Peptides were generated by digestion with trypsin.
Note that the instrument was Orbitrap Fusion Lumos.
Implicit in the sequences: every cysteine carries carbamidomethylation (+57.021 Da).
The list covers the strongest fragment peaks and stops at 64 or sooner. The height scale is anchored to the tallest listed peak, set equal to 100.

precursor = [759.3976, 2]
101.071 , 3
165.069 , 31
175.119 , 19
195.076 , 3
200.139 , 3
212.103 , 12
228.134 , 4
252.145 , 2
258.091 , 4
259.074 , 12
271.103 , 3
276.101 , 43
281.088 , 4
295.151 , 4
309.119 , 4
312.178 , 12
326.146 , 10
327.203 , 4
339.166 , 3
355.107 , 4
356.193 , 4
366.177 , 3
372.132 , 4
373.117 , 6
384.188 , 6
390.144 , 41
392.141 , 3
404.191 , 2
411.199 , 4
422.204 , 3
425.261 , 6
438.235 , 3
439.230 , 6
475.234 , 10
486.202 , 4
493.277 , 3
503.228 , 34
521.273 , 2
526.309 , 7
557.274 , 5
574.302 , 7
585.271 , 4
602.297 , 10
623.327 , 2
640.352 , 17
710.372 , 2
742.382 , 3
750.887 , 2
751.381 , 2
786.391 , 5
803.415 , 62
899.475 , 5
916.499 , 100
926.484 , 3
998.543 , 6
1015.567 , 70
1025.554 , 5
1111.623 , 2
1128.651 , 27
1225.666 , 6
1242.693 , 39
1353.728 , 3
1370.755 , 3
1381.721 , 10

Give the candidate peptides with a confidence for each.
M[Oxidation]QNLVIYNTLHR
Estimated confidence: 0.99

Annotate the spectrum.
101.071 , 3 immonium Q
165.069 , 31 ?
175.119 , 19 y1
195.076 , 3 ?
200.139 , 3 internal NL-CO
212.103 , 12 b2-CH4SO
228.134 , 4 internal NL
252.145 , 2 ?
258.091 , 4 b2-H2O
259.074 , 12 b2-NH3
271.103 , 3 ?
276.101 , 43 b2
281.088 , 4 ?
295.151 , 4 y2-NH3
309.119 , 4 ?
312.178 , 12 y2
326.146 , 10 b3-CH4SO
327.203 , 4 internal NLV
339.166 , 3 ?
355.107 , 4 ?
356.193 , 4 internal QNL
366.177 , 3 ?
372.132 , 4 b3-H2O
373.117 , 6 b3-NH3
384.188 , 6 ?
390.144 , 41 b3
392.141 , 3 ?
404.191 , 2 ?
411.199 , 4 ?
422.204 , 3 ?
425.261 , 6 y3
438.235 , 3 ?
439.230 , 6 b4-CH4SO
475.234 , 10 a4
486.202 , 4 b4-NH3
493.277 , 3 ?
503.228 , 34 b4
521.273 , 2 ?
526.309 , 7 y4
557.274 , 5 ?
574.302 , 7 a5
585.271 , 4 b5-NH3
602.297 , 10 b5
623.327 , 2 y5-NH3
640.352 , 17 y5
710.372 , 2 ?
742.382 , 3 ?
750.887 , 2 parent-NH3++
751.381 , 2 parent-NH3++ isotope
786.391 , 5 y6-NH3
803.415 , 62 y6
899.475 , 5 y7-NH3
916.499 , 100 y7
926.484 , 3 ?
998.543 , 6 y8-NH3
1015.567 , 70 y8
1025.554 , 5 ?
1111.623 , 2 y9-NH3
1128.651 , 27 y9
1225.666 , 6 y10-NH3
1242.693 , 39 y10
1353.728 , 3 y11-NH3
1370.755 , 3 y11
1381.721 , 10 ?